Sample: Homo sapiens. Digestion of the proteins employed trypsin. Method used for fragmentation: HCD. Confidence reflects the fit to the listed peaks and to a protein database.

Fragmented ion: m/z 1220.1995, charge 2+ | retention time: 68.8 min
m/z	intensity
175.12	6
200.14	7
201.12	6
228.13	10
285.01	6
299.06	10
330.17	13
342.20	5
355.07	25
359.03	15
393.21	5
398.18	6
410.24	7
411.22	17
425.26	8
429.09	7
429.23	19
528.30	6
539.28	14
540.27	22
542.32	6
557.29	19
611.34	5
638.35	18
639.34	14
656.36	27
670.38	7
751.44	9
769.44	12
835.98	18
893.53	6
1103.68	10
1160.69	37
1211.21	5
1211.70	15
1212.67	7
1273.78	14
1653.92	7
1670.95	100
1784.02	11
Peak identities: 175.12 -> y(1) +R, 425.26 -> y(3) +HI, 893.53 -> y(7), 1103.68 -> y(9) +PL, 1160.69 -> y(10) +G, 1273.78 -> y(11) +L, 1670.95 -> y(14) +PNW, 835.98 -> y(14)(2+), 1784.02 -> y(15) +I, 228.13 -> b(2) +QV, 557.29 -> b(5) +SLE, 656.36 -> b(6) +V, 769.44 -> b(7) +I, 1653.92 -> y(14)-17, 410.24 -> b(4)-18, 411.22 -> b(4)-17, 539.28 -> b(5)-18, 540.27 -> b(5)-17, 638.35 -> b(6)-18, 639.34 -> b(6)-17, 751.44 -> b(7)-18, 200.14 -> a(2), 201.12 -> int SL, 330.17 -> int SLE, 342.20 -> int LEV, 398.18 -> int PNW, 429.23 -> int VSLE
Top hit: QVSLEVIPNWLGPLQNLLHIR (very high, 99%)
Modified residues: none
Molecular formula: C113H183N31O29
Monoisotopic mass: 2438.3798 Da
Cleavages seen: 10 of 20
From protein: Glycosylated lysosomal membrane protein (GLMP, Q8WWB7)
Location: 40-60
Precursor neutral mass: 2438.384 Da
Order taken from the database: Q1-V2, S3-E5, P8-W10, P13-L14, Q15-L18, H19-I20